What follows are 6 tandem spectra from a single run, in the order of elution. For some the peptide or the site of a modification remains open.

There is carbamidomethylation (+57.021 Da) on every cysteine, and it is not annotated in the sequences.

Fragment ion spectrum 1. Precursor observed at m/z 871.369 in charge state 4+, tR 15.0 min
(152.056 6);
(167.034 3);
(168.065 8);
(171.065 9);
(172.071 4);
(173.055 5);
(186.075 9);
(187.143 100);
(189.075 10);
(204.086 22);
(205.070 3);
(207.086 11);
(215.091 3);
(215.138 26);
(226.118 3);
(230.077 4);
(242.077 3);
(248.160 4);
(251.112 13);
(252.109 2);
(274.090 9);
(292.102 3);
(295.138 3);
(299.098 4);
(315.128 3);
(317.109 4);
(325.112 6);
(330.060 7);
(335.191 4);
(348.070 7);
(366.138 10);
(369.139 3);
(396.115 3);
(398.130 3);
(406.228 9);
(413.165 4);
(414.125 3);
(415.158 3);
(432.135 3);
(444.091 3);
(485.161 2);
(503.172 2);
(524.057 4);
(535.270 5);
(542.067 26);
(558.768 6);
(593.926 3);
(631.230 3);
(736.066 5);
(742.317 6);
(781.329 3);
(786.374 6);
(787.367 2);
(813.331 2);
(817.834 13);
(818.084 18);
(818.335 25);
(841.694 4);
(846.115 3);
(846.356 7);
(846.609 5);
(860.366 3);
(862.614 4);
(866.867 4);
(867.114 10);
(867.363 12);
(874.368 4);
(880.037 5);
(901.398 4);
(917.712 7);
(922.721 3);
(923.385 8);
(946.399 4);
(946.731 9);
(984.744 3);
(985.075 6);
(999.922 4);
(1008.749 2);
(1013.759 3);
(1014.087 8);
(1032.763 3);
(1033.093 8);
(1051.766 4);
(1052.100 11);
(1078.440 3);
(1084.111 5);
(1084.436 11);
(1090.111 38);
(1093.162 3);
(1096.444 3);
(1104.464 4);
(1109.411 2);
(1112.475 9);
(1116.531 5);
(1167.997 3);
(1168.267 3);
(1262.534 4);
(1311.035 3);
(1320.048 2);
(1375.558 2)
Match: TLNGGSDAQDGN(deam)QPQHNGESNEDSKDNHEASTK, moderate; or TLNGGSDAQDGNQ(deam)PQHNGESNEDSKDNHEASTK, very low; or TLN(deam)GGSDAQDGNQPQHNGESNEDSKDNHEASTK, very low
These differ only in where the modification sits.
Measured neutral mass: 3481.447 Da
Peak assignments, assuming the first: 172.071 -> internal NG; 173.055 -> internal DG; 187.143 -> a2; 215.138 -> b2; 226.118 -> internal QP; 230.077 -> internal DN; 248.160 -> y2; 252.109 -> internal HN; 315.128 -> internal DAQ; 317.109 -> internal GGSD; 335.191 -> y3; 406.228 -> y4; 535.270 -> y5; 558.768 -> y10(2+); 781.329 -> y14(2+); 786.374 -> y7; 817.834 -> y31(4+); 818.084 -> y31(4+) M+1; 818.335 -> y31(4+) M+2; 866.867 -> precursor-H2O(4+); 867.114 -> precursor-NH3(4+); 867.363 -> precursor-NH3(4+) M+1; 874.368 -> y16(2+); 901.398 -> y8; 946.731 -> y26(3+); 985.075 -> y27(3+); 999.922 -> y18(2+); 1014.087 -> y28(3+); 1033.093 -> y29(3+); 1052.100 -> y30(3+); 1090.111 -> y31(3+); 1112.475 -> y20(2+); 1116.531 -> y10; 1167.997 -> y21-NH3(2+); 1262.534 -> y23(2+); 1311.035 -> y24-H2O(2+); 1320.048 -> y24(2+); 1375.558 -> y25-NH3(2+)

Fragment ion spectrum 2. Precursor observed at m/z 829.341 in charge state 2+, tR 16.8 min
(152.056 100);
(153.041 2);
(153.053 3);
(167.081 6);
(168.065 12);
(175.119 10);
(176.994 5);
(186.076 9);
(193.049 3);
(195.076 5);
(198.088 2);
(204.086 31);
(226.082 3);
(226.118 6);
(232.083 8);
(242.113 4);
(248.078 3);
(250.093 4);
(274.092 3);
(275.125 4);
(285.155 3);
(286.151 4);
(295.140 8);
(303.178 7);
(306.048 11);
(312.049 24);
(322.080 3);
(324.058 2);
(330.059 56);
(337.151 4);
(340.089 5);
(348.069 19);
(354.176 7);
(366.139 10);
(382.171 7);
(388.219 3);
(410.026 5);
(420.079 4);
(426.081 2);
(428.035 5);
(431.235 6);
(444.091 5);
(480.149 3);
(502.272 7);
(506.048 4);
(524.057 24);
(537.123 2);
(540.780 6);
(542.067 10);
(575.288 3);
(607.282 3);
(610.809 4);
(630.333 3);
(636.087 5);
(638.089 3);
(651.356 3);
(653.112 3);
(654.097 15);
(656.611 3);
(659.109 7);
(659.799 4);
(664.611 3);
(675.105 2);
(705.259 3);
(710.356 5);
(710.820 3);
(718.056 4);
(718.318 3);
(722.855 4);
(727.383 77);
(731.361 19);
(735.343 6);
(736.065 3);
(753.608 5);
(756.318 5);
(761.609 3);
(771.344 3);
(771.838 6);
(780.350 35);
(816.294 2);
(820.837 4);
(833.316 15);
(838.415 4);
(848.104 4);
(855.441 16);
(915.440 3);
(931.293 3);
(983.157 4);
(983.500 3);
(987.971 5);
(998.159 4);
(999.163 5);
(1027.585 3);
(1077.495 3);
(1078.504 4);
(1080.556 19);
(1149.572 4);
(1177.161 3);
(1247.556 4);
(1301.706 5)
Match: S(ph)ATAS(ph)PQQPQAQQR, high
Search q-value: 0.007
Measured neutral mass: 1656.667 Da
Peak assignments: 175.119 -> y1; 242.113 -> b3-H3PO4; 286.151 -> y2-NH3; 303.178 -> y2; 322.080 -> b3-H2O; 340.089 -> b3; 354.176 -> internal PQQ; 431.235 -> y3; 480.149 -> b5-H3PO4; 502.272 -> y4; 540.780 -> y9(2+); 575.288 -> y10-H3PO4(2+); 610.809 -> y11-H3PO4(2+); 630.333 -> y5; 659.799 -> y11(2+); 705.259 -> b7-H3PO4; 710.356 -> y6-NH3; 727.383 -> y6; 780.350 -> precursor-H3PO4(2+); 833.316 -> b8-H3PO4; 838.415 -> y7-NH3; 855.441 -> y7; 931.293 -> b8; 983.500 -> y8; 1080.556 -> y9; 1149.572 -> y10-H3PO4; 1247.556 -> y10

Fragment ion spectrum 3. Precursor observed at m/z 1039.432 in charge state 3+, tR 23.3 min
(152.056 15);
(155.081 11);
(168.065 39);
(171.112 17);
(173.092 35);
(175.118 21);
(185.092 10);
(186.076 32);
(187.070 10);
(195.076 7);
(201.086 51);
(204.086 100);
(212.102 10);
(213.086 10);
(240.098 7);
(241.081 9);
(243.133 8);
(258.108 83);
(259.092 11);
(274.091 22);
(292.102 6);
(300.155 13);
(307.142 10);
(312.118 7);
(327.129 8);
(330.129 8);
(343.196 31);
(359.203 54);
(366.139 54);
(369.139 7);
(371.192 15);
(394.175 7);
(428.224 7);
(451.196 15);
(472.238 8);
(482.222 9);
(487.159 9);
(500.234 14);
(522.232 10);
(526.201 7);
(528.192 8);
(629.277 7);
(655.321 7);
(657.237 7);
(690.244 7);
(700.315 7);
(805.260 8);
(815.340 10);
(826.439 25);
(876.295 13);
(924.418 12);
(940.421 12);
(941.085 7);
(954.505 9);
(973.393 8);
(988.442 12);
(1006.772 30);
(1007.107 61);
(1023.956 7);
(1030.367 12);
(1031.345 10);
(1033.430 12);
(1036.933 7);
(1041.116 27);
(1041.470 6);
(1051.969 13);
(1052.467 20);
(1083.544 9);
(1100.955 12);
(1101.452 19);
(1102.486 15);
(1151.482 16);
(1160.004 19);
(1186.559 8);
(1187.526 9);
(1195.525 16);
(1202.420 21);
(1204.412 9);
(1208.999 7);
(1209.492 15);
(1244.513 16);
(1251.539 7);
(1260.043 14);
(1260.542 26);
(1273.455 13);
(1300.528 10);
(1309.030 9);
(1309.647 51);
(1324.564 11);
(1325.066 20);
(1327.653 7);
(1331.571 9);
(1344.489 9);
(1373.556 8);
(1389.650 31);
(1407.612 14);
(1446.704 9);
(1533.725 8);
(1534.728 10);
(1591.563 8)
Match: AEGLEEADTGASGCHSHPEEQPTSIS(ph)PSR, very high
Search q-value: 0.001
Measured neutral mass: 3115.274 Da
Peak assignments: 171.112 -> internal GL; 173.092 -> a2; 175.118 -> y1; 185.092 -> internal PS; 187.070 -> internal EG; 201.086 -> b2; 240.098 -> b3-H2O; 241.081 -> internal EE-H2O; 243.133 -> internal LE; 258.108 -> b3; 259.092 -> internal EE; 300.155 -> internal EGL; 312.118 -> internal EEA-H2O; 330.129 -> internal EEA; 343.196 -> a4; 359.203 -> y3; 371.192 -> b4; 428.224 -> y4-H3PO4; 472.238 -> a5; 482.222 -> b5-H2O; 500.234 -> b5; 526.201 -> y4; 629.277 -> b6; 655.321 -> y12-H3PO4(2+); 700.315 -> b7; 815.340 -> b8; 826.439 -> y8-H3PO4; 924.418 -> y8; 954.505 -> y9-H3PO4; 1006.772 -> precursor-H3PO4(3+); 1007.107 -> precursor-H3PO4(3+) M+1; 1033.430 -> precursor-H2O(3+); 1036.933 -> y18(2+); 1051.969 -> y20-H3PO4(2+); 1052.467 -> y9; 1083.544 -> y10-H3PO4; 1100.955 -> y20(2+); 1101.452 -> y20(2+) M+1; 1102.486 -> y21-H3PO4(2+); 1151.482 -> y21(2+); 1160.004 -> y22-H3PO4(2+); 1195.525 -> y23-H3PO4(2+); 1208.999 -> y22(2+); 1209.492 -> y22(2+) M+1; 1244.513 -> y23(2+); 1260.043 -> y24-H3PO4(2+); 1260.542 -> y24-H3PO4(2+) M+1; 1300.528 -> y24-NH3(2+); 1309.030 -> y24(2+); 1309.647 -> y12-H3PO4; 1324.564 -> y25-H3PO4(2+); 1325.066 -> y25-H3PO4(2+) M+1; 1373.556 -> y25(2+); 1407.612 -> y12; 1446.704 -> y13-H3PO4; 1533.725 -> y14-H3PO4; 1534.728 -> y14-H3PO4 M+1

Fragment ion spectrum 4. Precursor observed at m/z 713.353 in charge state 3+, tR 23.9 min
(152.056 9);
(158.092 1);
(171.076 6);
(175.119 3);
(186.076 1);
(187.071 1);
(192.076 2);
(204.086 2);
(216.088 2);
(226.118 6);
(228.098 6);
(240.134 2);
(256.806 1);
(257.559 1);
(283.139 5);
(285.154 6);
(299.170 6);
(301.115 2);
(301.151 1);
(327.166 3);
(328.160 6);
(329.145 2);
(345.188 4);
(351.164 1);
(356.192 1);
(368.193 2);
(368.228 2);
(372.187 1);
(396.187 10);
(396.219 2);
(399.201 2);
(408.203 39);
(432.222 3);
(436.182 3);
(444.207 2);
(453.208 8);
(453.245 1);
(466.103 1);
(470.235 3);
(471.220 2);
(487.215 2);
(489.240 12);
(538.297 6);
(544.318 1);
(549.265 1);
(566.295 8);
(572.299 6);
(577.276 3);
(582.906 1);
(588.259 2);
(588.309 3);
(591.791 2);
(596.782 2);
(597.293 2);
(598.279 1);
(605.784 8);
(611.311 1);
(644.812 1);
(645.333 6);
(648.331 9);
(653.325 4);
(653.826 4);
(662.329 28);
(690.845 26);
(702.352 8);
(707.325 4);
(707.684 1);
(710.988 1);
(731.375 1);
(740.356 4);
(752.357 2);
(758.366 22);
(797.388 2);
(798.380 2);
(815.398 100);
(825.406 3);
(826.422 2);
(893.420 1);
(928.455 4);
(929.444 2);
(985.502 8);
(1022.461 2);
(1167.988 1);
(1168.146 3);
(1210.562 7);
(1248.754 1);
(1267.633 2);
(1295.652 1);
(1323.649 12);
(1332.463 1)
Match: GEKGDTGLP(ox)GPQGIP(ox)GGVGSP(ox)GR, moderate
Measured neutral mass: 2137.037 Da
Peak assignments: 158.092 -> y1-NH3; 171.076 -> internal P(ox)G; 175.119 -> y1; 187.071 -> b2; 226.118 -> internal PQ; 228.098 -> internal P(ox)GG; 283.139 -> internal GPQ; 299.170 -> internal QGI; 301.151 -> internal KGD; 327.166 -> internal P(ox)GGV; 328.160 -> y3-NH3; 345.188 -> y3; 372.187 -> b4; 396.187 -> internal P(ox)GPQ; 399.201 -> y9-H2O(2+); 408.203 -> y9(2+); 432.222 -> y4; 453.208 -> internal P(ox)GPQG; 471.220 -> internal P(ox)GGVGS; 487.215 -> b5; 489.240 -> y5; 566.295 -> internal P(ox)GPQGI; 577.276 -> b12(2+); 588.259 -> b6; 588.309 -> y6; 596.782 -> b13-H2O(2+); 597.293 -> y13-NH3(2+); 605.784 -> b13(2+); 645.333 -> y7; 653.325 -> b14-H2O(2+); 653.826 -> b14-H2O(2+) M+1; 662.329 -> b14(2+); 690.845 -> y15(2+); 702.352 -> y8; 740.356 -> b8-H2O; 758.366 -> b8; 797.388 -> y9-H2O; 815.398 -> y9; 825.406 -> b18(2+); 826.422 -> y18(2+); 985.502 -> y11; 1210.562 -> b13; 1267.633 -> y14; 1295.652 -> a14; 1323.649 -> b14

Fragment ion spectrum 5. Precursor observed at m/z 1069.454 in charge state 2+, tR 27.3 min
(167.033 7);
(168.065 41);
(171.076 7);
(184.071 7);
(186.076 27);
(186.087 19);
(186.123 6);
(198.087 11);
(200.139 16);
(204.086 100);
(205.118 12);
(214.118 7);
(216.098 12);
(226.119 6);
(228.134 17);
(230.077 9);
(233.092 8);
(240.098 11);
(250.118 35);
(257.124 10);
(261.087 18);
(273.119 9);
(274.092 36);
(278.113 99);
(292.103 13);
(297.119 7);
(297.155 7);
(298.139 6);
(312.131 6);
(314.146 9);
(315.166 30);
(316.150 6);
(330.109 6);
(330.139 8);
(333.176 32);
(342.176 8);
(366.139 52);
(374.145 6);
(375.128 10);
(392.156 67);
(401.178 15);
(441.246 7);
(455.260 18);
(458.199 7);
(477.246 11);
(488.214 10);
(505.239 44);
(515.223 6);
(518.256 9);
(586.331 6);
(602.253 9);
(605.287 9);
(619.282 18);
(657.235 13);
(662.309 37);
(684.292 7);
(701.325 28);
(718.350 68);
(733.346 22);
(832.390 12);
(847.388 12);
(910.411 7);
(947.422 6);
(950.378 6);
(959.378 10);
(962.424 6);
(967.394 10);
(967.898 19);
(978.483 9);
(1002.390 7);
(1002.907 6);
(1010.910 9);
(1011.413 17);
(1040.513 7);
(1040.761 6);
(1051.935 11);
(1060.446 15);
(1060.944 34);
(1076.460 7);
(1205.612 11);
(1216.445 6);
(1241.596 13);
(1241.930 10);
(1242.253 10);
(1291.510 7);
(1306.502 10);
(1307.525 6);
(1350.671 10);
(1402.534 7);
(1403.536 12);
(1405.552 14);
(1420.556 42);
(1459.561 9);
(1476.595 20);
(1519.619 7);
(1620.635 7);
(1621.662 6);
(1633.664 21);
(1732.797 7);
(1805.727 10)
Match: no peptide assigned
Measured neutral mass: 2136.893 Da

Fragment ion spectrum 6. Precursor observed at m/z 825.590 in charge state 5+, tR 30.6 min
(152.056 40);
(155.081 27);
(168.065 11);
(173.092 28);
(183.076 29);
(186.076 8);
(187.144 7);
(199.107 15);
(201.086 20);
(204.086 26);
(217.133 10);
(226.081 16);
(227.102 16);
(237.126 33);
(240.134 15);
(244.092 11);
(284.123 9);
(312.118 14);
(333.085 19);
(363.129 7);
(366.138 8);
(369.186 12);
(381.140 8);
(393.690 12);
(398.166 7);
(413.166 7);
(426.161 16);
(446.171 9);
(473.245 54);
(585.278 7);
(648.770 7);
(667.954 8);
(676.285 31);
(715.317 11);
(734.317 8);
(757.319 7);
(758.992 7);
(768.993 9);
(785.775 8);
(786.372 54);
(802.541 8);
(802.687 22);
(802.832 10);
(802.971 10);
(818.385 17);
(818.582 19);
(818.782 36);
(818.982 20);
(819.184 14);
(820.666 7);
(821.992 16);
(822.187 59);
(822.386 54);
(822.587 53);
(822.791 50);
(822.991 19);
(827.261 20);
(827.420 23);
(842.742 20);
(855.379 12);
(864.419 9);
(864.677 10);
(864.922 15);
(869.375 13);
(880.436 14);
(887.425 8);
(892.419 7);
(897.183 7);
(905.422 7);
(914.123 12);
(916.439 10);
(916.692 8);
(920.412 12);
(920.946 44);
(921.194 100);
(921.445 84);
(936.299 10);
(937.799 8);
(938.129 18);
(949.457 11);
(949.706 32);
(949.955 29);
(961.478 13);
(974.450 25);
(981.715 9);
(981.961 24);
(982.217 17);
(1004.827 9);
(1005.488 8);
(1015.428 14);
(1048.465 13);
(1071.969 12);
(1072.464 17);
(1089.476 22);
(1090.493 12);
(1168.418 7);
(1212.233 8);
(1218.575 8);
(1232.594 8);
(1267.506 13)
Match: EAENPEGEEKEAATLEVERPLPMEVEKN(deam)STPSEPGSGR, high
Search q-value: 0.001
Measured neutral mass: 4122.914 Da
Peak assignments: 173.092 -> a2; 183.076 -> b2-H2O; 201.086 -> b2; 237.126 -> y5(2+); 284.123 -> internal PEG; 312.118 -> b3-H2O; 393.690 -> y8(2+); 398.166 -> internal NPEG; 413.166 -> internal PEGE; 426.161 -> b4-H2O; 473.245 -> y5; 648.770 -> b12-NH3(2+); 734.317 -> b14-H2O(2+); 786.372 -> y8; 821.992 -> precursor-H2O(5+); 822.187 -> precursor-NH3(5+); 822.386 -> precursor-NH3(5+) M+1; 822.587 -> precursor-NH3(5+) M+2; 822.791 -> precursor-NH3(5+) M+3; 842.742 -> y23(3+); 855.379 -> b16-H2O(2+); 880.436 -> y24(3+); 887.425 -> y9; 914.123 -> y25(3+); 937.799 -> y26(3+); 938.129 -> y26(3+) M+1; 949.457 -> y18-H2O(2+); 961.478 -> y27(3+); 974.450 -> y10; 1089.476 -> y11

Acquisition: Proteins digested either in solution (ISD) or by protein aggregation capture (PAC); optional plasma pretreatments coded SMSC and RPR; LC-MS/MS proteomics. Proteins were subjected to digestion with trypsin. The technique used to fragment the peptides was HCD.